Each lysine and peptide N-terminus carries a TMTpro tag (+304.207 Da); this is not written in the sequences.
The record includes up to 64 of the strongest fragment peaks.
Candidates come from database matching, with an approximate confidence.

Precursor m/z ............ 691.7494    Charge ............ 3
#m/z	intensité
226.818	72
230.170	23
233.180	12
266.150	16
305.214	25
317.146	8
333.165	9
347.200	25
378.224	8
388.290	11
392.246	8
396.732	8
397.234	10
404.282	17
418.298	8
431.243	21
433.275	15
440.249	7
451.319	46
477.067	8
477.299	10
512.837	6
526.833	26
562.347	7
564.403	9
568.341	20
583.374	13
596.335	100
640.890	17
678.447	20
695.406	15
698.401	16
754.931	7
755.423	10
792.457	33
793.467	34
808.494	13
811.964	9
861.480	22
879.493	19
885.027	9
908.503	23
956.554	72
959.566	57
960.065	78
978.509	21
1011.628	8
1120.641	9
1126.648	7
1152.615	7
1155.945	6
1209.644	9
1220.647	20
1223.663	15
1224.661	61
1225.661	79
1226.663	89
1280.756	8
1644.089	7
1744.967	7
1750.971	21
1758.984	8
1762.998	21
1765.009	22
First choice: SEKVIDDNLK (prob. 0.99)
PTMs: only the fixed ones; Chemical formula: C73[13C]21H160N16[15N]6O28; Theoretical neutral mass: 2072.2299 Da; Neutral mass: 2072.226 Da; Stretches of unproven order: E2-K3
Identified fragments:
451.319	y1
564.403	y2
678.447	y3
793.467	y4
908.503	y5
1120.641	y7
392.246	b1
477.299	b3++
526.833	b4++
583.374	b5++
640.890	b6++
698.401	b7++
755.423	b8++
811.964	b9++
305.214	tag ion

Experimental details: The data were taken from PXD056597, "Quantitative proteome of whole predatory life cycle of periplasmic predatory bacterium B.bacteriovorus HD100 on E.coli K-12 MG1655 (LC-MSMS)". This one is from Bdellovibrio bacteriovorus HD100. Sample details: strain: HD100 and K-12 MG1655; material: cell pellet; genotype: wild type; medium: Ca/HEPES buffer. Protease used: trypsin. MS used: Orbitrap Fusion Lumos.